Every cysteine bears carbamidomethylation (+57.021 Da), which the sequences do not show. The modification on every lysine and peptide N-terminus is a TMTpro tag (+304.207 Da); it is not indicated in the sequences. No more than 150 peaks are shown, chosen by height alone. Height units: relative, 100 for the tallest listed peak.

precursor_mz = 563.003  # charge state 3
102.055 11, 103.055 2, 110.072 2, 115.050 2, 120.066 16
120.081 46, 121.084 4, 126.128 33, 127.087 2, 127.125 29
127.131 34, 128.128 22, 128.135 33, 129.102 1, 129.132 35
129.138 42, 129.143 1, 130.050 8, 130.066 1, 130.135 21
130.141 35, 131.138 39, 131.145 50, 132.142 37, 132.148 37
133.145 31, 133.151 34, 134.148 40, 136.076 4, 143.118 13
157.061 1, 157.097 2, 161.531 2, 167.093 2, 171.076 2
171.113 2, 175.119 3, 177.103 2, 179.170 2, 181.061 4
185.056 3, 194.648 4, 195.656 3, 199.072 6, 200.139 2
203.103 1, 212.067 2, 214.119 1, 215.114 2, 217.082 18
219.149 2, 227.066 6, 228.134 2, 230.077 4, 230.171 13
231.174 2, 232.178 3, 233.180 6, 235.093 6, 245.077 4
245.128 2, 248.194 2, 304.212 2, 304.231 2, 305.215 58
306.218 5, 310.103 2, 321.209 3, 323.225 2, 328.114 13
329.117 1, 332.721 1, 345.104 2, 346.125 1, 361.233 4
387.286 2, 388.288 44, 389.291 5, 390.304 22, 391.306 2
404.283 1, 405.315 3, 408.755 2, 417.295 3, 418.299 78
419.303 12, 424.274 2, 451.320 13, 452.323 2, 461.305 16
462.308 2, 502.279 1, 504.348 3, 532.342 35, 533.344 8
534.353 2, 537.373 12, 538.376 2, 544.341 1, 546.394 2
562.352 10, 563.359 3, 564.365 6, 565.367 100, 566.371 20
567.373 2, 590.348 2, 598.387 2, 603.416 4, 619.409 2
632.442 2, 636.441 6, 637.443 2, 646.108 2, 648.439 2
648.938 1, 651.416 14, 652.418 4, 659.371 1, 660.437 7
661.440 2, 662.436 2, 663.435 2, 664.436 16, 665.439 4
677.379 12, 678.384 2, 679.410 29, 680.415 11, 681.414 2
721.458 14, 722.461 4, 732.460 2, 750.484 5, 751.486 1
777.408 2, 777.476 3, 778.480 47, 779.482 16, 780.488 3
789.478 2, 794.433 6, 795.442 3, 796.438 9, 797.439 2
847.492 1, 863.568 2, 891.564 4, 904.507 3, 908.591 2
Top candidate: IFVGGIKEDT
Certainty: favoured
Alternative assignments: LFVGGIKEDT - outside chance
Mass alone cannot separate the I and L versions.
Precursor neutral mass: 1685.987 Da
Peak annotations, assuming the first:
102.055,y1-H2O
115.050,internal GG
120.066,y1
120.081,imm. F
121.084,imm. F 13C
126.128,reporter
127.125,reporter
127.131,reporter
128.128,reporter
128.135,reporter
129.102,internal VG-CO
129.132,reporter
129.138,reporter
129.143,reporter
130.135,reporter
130.141,reporter
131.138,reporter
131.145,reporter
132.142,reporter
132.148,reporter
133.145,reporter
133.151,reporter
134.148,reporter
143.118,internal GI-CO
157.097,internal VG
171.113,internal GI
214.119,internal VGG
217.082,y2-H2O
227.066,internal ED-H2O
228.134,internal GGI
235.093,y2
245.077,internal ED
305.215,intact tag
306.218,intact tag 13C
346.125,y3-H2O
390.304,a1
391.306,a1 13C
418.299,b1
419.303,b1 13C
537.373,a2
538.376,a2 13C
544.341,internal KE-H2O
546.394,internal IK
562.352,internal KE
563.359,internal KE 13C
565.367,b2
566.371,b2 13C
567.373,b2 13C2
603.416,internal GIK
636.441,a3
637.443,a3 13C
659.371,internal KED-H2O
660.437,internal GGIK
661.440,internal GGIK 13C
662.436,b7(2+)
664.436,b3
665.439,b3 13C
677.379,internal KED
678.384,internal KED 13C
721.458,b4
722.461,b4 13C
732.460,internal GIKE
750.484,a5
751.486,a5 13C
778.480,b5
779.482,b5 13C
780.488,b5 13C2
796.438,y4
797.439,y4 13C
863.568,a6
891.564,b6

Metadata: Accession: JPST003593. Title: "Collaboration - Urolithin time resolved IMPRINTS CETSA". The sample under study is from Homo sapiens. Conditions of this sample: strain: HEK293; material: cells; fraction: 18. The sample was digested using trypsin. Spectra from Q Exactive, fragmentation method HCD.